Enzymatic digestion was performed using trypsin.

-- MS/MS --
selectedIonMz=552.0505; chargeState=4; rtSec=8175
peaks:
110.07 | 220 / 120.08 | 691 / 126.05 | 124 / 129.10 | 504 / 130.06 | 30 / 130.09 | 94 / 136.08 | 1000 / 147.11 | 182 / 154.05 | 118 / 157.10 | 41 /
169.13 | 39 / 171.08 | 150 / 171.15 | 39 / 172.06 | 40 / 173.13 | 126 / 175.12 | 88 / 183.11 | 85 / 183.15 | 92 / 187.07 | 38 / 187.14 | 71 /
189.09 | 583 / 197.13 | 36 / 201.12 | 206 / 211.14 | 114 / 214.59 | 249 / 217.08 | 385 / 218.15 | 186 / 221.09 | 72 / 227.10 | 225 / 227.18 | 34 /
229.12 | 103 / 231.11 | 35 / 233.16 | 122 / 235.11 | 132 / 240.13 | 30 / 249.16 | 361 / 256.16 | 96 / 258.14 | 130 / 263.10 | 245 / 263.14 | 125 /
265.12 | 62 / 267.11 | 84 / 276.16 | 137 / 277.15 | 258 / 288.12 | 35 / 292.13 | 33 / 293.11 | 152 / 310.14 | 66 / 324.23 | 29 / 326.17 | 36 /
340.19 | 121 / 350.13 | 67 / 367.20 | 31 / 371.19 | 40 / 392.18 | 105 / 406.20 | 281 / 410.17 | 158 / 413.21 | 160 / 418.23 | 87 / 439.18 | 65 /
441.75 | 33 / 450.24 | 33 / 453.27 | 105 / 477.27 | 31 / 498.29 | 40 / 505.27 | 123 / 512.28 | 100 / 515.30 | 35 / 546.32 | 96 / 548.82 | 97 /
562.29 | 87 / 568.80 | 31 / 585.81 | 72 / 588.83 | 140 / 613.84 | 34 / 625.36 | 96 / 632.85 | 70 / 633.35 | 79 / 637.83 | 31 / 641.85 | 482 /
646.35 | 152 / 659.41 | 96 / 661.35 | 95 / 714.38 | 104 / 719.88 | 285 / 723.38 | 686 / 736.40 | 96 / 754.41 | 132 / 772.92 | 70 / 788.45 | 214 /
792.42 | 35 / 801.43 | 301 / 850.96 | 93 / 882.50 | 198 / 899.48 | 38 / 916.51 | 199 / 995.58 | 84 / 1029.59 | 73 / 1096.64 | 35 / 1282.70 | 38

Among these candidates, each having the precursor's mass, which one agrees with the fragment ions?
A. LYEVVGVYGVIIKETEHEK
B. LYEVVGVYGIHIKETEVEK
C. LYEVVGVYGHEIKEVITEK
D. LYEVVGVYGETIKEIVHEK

D, which is LYEVVGVYGETIKEIVHEK.

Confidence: very high
Peak annotations: 110.07 = imm. H | 129.10 = y1-H2O | 130.09 = y1-NH3 | 136.08 = imm. Y | 147.11 = y1 | 157.10 = internal VG | 187.07 = internal GE | 201.12 = internal EV-CO | 221.09 = internal YG | 229.12 = internal EV | 249.16 = a2 | 256.16 = internal VVG | 258.14 = y2-H2O | 263.14 = internal VY | 265.12 = internal YE-CO | 267.11 = internal HE | 276.16 = y2 | 277.15 = b2 | 288.12 = internal GET | 293.11 = internal YE | 350.13 = internal YGE | 392.18 = internal YEV | 406.20 = b3 | 413.21 = y3 | 441.75 = y7²⁺ | 477.27 = a4 | 498.29 = y8²⁺ | 505.27 = b4 | 512.28 = y4 | 548.82 = y9²⁺ | 625.36 = y5 | 632.85 = y11-H2O²⁺ | 633.35 = y11-H2O²⁺+i | 641.85 = y11²⁺ | 661.35 = b6 | 714.38 = y12-H2O²⁺ | 723.38 = y12²⁺ | 736.40 = y6-H2O | 754.41 = y6 | 772.92 = y13²⁺ | 792.42 = y14-H2O²⁺ | 801.43 = y14²⁺ | 850.96 = y15²⁺ | 882.50 = y7 | 995.58 = y8 | 1096.64 = y9 | 1282.70 = y11